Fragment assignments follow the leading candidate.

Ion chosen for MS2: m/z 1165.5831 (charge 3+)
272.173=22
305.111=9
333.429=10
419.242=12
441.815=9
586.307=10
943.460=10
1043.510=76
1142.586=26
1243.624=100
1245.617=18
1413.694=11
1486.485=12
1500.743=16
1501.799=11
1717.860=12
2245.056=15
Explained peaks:
y2	272.173
y3	419.242
y9	1043.510
y10	1142.586
y11	1243.624
y14	1500.743
Interpretation: TFAAETTLFEVAQQLQSESGITVTSFSTTFPR - 0.60

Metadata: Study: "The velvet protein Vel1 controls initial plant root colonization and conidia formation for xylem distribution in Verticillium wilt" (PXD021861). The material is from Verticillium dahliae JR2. The sample: strain: JR2; material: mycelium; medium: potato dextrose medium; time: 72 h growth; extract: GFP-Trap affinity pull-down. Protein digestion was performed with trypsin. Run on Q Exactive HF. Fragment peaks have been charge-reduced to 1+ wherever their charge could be determined.